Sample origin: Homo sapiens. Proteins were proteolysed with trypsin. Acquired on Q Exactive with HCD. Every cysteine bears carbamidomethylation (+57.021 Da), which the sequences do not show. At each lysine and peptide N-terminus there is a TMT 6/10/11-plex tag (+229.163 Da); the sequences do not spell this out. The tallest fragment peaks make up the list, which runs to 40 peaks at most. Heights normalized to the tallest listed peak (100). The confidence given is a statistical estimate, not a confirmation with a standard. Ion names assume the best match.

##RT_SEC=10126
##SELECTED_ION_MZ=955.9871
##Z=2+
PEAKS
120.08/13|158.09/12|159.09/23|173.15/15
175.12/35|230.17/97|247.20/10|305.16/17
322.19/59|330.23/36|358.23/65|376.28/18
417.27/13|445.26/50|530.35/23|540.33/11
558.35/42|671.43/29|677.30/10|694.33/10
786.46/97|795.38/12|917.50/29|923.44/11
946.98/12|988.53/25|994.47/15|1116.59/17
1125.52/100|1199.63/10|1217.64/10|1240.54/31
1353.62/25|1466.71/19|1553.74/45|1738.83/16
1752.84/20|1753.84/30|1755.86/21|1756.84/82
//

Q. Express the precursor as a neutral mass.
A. 1909.960 Da, which is the difference m/z − 1.00728 multiplied by 2.

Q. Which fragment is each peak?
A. 120.08 (F immonium), 158.09 (y1-NH3), 159.09 (W immonium), 175.12 (y1), 230.17 (intact tag), 305.16 (y2-NH3), 322.19 (y2), 330.23 (a1), 358.23 (b1), 417.27 (a2), 445.26 (b2), 530.35 (a3), 540.33 (b3-H2O), 558.35 (b3), 671.43 (b4), 694.33 (y5), 786.46 (b5), 795.38 (y6), 917.50 (b6), 923.44 (y7), 946.98 (precursor-H2O^2), 988.53 (b7), 994.47 (y8), 1116.59 (b8), 1125.52 (y9), 1199.63 (b9-H2O), 1217.64 (b9), 1240.54 (y10), 1353.62 (y11), 1466.71 (y12), 1553.74 (y13)

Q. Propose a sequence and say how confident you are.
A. QSLLDMAQTWGEFR
Conf.: near certain, 99%